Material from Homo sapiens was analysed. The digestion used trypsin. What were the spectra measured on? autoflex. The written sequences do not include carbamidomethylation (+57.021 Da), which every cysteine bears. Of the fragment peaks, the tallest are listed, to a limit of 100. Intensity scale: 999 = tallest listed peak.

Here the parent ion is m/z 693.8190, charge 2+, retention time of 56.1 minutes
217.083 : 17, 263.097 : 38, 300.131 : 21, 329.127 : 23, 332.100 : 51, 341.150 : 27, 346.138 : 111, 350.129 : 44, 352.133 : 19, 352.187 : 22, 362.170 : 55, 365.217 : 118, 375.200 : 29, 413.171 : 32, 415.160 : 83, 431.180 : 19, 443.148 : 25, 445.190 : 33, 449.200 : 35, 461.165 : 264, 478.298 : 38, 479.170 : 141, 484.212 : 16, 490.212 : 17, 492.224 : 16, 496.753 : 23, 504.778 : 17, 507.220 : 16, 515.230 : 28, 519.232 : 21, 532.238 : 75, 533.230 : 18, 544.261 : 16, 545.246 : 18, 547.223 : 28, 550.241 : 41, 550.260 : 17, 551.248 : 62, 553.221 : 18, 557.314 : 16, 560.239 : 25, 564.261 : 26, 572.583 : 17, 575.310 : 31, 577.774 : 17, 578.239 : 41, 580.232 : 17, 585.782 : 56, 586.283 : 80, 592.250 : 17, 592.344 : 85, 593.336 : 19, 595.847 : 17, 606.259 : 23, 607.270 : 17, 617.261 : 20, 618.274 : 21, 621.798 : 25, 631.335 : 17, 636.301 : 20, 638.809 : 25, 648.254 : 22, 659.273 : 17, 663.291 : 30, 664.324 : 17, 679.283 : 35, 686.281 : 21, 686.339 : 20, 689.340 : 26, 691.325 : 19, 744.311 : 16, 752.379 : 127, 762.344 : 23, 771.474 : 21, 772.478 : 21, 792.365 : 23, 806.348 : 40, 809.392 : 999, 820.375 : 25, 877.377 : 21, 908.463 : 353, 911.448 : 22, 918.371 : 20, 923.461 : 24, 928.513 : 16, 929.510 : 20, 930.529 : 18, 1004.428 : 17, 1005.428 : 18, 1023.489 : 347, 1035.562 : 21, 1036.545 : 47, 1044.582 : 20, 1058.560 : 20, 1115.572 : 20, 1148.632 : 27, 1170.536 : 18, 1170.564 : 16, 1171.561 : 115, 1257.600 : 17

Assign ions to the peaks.
809.392 is y7 | 908.463 is y8 | 1023.489 is y9 | 461.165 is b4-H2O | 479.170 is b4 | 752.379 is y6 | 365.217 is y3 | 346.138 is b3-H2O | 592.344 is y5 | 586.283 is y10++ isotope | 585.782 is y10++ | 362.170 is int FDV | 332.100 is int GCN | 578.239 is b5 | 478.298 is y4 | 449.200 is int SFDV | 575.310 is y5-NH3 | 375.200 is int NLF | 560.239 is b5-H2O | 792.365 is y7-NH3 | 617.261 is b6-H2O | 1005.428 is b9-H2O isotope | 217.083 is b2 | 1004.428 is b9-H2O | 1257.600 is y11 | 1170.564 is y10

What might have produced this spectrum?
ESFDVGCNLFAK
Reliability: firm, 99%